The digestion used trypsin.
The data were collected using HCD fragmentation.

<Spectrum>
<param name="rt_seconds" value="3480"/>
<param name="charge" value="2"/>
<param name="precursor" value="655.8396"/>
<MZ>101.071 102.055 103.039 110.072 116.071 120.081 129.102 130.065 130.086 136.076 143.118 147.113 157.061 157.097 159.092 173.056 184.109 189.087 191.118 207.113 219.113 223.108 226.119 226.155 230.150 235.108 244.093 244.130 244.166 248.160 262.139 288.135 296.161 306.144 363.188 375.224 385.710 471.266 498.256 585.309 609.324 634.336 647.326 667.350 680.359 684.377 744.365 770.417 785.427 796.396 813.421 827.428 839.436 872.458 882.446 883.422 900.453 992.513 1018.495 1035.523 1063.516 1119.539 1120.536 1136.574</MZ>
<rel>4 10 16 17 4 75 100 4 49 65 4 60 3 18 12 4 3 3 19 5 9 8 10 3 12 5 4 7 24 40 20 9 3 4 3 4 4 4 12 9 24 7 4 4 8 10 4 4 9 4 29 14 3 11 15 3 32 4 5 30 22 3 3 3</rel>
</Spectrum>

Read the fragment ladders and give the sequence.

Given a precursor m/z of 655.8396 and a charge of 2+, the neutral mass equals 1309.665 Da.

y series, reading in from the C-terminus, initial value water plus a proton (19.018):
y1 147.113: +128.095 = K
y2 248.160: +101.047 = T
y4 498.256: +250.096 = tentatively S + Y, order unknown
From the final y ion to the full peptide (MH+): 812.42 = a gap (residues unknown)

b ions read from the N-terminal end; the starting point is a proton (1.007):
b(n) 157.097: +156.090 = tentatively R, or G + V, order unknown
b(n) 471.266: +314.169 = tentatively K + W, order unknown
b(n) 585.309: +114.043 = N
b(n) 684.377: +99.068 = V
b(n) 813.421: +129.044 = E
b(n) 900.453: +87.032 = S
b(n) 1063.516: +163.063 = Y
Remainder from the last b ion to MH+ minus water: 229.15 = tentatively K + T, order unknown

Combined: (156.090 Da)(314.169 Da)NVESYTK. These steps give only the mass of each gap.

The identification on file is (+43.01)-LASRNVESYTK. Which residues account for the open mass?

156.090 Da is (+43.01)-L, whose residues add up to 156.090.
314.169 Da is ASR, whose residues add up to 314.170.
The peptide's calculated mass is 1309.663 Da.

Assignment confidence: 90%
Assigned peaks: a1+ 129.102; imm. Y 136.076; y1+ 147.113; y1-NH3+ 130.086; y2+ 248.160; b8+ 900.453; a9+ 1035.523; b7+ 813.421; b9+ 1063.516; b1+ 157.097; b8-H2O+ 882.446; y4+ 498.256; y2-H2O+ 230.150; a8+ 872.458; imm. E 102.055; b6+ 684.377; a7+ 785.427; b5+ 585.309; b4+ 471.266; b7-NH3+ 796.396; b6-NH3+ 667.350; precursor-NH3++ 647.326; b8-NH3+ 883.422; y10-H2O+ 1136.574